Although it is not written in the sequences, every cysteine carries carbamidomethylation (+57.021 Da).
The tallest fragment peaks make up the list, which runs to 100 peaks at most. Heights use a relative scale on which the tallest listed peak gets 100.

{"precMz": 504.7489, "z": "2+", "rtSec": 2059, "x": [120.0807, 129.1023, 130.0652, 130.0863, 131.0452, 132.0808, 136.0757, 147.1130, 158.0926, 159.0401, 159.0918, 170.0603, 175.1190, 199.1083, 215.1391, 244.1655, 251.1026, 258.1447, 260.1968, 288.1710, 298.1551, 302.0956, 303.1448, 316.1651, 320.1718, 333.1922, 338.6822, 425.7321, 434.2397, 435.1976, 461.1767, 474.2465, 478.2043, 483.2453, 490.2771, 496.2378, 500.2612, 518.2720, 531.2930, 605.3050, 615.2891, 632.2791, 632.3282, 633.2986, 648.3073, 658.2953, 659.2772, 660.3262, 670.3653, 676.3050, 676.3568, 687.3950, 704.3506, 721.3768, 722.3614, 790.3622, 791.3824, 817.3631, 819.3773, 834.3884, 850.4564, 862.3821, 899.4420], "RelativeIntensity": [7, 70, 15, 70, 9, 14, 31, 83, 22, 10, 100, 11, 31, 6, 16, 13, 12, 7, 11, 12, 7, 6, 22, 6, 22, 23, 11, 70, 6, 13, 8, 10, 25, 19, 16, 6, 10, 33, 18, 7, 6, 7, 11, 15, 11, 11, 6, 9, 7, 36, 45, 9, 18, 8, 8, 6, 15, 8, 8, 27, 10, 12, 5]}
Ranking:
1. (+43.01)-DYRPTWK, near certain, 99%
Formula: C46H65N13O13
Intensity explained: 61%
Cleavages seen: 6 of 6
Protein match: Lysosomal alpha-mannosidase (MAN2B1, O00754)
Protein's organism: Homo sapiens
Precursor neutral mass: 1007.483 Da
Peak assignments:
  159.0918 immonium W
  147.1130 y1
  425.7321 y6++
  129.1023 y1-H2O
  130.0863 y1-NH3
  676.3050 b5
  518.2720 int(YRPT)
  136.0757 immonium Y
  834.3884 a6
  478.2043 b3
  333.1922 y2
  320.1718 int(YR)
  531.2930 y4
  862.3821 b6
  648.3073 a5
  658.2953 b5-H2O
  850.4564 y6
  159.0401 b1
  131.0452 a1
  687.3950 y5
  461.1767 b3-NH3
  670.3653 y5-NH3
  659.2772 b5-NH3
  316.1651 y2-NH3
  496.2378 p-NH3++
  199.1083 int(PT)
  434.2397 y3

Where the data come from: This one is from Homo sapiens. Recorded for this sample: clinical group: histologically normal; time: adult; material: CD4+ T cells; extract: basic reversed-phase peptide fractionation; method: basic reversed-phase fractionation, LTQ Orbitrap Elite; fraction: 18. Digestion: trypsin. MS/MS fragmentation: HCD.